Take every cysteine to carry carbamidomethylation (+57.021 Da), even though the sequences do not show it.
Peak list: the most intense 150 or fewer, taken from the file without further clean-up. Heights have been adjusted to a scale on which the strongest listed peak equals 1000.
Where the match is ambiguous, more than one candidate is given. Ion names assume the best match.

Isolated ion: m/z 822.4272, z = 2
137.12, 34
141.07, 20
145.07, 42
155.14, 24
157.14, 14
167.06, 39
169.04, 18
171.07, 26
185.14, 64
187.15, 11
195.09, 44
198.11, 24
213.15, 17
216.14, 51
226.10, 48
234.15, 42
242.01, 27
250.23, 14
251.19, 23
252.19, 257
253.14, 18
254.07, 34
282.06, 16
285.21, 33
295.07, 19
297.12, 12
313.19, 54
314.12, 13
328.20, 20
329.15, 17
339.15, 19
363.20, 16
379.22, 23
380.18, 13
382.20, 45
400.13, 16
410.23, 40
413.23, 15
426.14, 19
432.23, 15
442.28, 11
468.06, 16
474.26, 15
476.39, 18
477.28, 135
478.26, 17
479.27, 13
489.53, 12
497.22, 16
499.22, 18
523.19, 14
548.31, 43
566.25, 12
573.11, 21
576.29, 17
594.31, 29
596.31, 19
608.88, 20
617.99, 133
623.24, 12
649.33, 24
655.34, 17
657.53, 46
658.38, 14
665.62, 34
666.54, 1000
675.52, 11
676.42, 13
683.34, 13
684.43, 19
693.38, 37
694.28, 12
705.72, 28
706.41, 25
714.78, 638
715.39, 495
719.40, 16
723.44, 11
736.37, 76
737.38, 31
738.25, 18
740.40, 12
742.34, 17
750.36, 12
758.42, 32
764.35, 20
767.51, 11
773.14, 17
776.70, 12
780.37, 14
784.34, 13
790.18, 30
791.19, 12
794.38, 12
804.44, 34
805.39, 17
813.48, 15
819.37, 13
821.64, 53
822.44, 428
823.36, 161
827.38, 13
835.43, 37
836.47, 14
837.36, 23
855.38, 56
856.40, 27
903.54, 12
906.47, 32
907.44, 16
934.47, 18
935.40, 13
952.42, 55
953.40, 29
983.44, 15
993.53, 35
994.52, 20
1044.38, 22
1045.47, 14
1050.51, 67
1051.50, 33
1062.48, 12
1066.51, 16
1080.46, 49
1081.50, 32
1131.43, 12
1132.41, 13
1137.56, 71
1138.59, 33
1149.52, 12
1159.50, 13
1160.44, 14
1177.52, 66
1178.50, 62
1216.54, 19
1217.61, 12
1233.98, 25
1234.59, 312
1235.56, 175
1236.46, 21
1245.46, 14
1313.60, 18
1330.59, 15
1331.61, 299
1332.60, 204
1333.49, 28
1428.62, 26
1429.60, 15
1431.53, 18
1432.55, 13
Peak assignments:
m/z 155.14: y1
m/z 252.19: y2
m/z 477.28: y4
m/z 548.31: y5
m/z 649.33: y6
m/z 736.37: y7
m/z 835.43: y8
m/z 906.47: y9
m/z 993.53: y10
m/z 1050.51: y11
m/z 1137.56: y12
m/z 1234.59: y13
m/z 617.99: y13²⁺
m/z 1331.61: y14
m/z 666.54: y14²⁺
m/z 714.78: y15²⁺
m/z 145.07: b2
m/z 216.14: b3
m/z 313.19: b4
m/z 410.23: b5
m/z 594.31: b7
m/z 137.12: y1-H2O
m/z 234.15: y2-H2O
m/z 198.11: b3-H2O
m/z 285.21: a4
m/z 382.20: a5
m/z 478.26: y4 isotope
m/z 737.38: y7 isotope
m/z 836.47: y8 isotope
m/z 907.44: y9 isotope
m/z 994.52: y10 isotope
m/z 1051.50: y11 isotope
m/z 1138.59: y12 isotope
m/z 1235.56: y13 isotope
m/z 1332.60: y14 isotope
Top candidate: SGAPPPSGSAVSTAPQPK(+8), 0.99
Modified residues: a heavy SILAC label on K18; Molecular formula: C64[13C]6H114N18[15N]2O25; Theoretical neutral mass: 1642.8406 Da; Precursor mass error: -0.5 ppm; Taxon: Homo sapiens; Neutral mass: 1642.840 Da; Residues the ladder does not order: S1-G2, P15-Q16

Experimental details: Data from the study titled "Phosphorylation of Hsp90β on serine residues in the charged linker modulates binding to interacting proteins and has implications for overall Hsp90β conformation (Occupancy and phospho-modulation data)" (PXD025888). The sample was prepared from Homo sapiens. Instrument for these spectra: Orbitrap Fusion. Fragment masses are of low resolution, good to about 0.5 m/z.